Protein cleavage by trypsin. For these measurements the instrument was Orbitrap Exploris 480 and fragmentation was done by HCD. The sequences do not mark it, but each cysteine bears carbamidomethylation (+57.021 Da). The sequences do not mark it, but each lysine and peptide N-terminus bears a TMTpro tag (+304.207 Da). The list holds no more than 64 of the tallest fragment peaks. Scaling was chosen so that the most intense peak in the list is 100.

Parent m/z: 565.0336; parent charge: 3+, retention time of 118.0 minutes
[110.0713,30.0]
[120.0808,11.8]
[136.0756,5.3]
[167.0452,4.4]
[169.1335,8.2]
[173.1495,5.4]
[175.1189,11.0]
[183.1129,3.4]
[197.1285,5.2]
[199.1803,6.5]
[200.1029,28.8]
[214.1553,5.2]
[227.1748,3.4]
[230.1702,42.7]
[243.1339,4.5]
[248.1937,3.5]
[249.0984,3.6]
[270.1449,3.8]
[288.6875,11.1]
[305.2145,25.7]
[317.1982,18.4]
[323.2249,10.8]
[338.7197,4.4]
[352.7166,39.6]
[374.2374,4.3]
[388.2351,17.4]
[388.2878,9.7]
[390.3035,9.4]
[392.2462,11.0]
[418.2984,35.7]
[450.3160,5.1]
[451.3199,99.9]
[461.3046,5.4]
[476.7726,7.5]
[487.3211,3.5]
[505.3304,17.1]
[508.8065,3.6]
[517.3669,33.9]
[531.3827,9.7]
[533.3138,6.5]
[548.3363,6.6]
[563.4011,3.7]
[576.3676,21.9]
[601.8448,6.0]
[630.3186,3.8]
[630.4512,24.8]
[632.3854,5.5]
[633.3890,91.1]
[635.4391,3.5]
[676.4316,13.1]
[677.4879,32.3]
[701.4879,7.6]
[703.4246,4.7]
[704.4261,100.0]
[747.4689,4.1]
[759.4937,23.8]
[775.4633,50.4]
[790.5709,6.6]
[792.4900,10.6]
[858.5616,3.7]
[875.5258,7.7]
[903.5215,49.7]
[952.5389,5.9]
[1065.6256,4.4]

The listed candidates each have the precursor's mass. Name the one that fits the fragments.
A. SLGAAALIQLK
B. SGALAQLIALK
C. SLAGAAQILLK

Candidate C.

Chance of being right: 99%
Peak labels:
- 704.4261: b(5)
- 451.3199: y(1)
- 633.3890: b(4)
- 775.4633: b(6)
- 903.5215: b(7)
- 677.4879: y(3)
- 200.1029: internal-AQ
- 305.2145: intact tag
- 576.3676: b(3)
- 505.3304: b(2)
- 676.4316: a(5)
- 392.2462: b(1)
- 875.5258: a(7)
- 790.5709: y(4)
- 199.1803: internal-IL-28
- 747.4689: a(6)
- 487.3211: b(2)-18
- 227.1748: internal-IL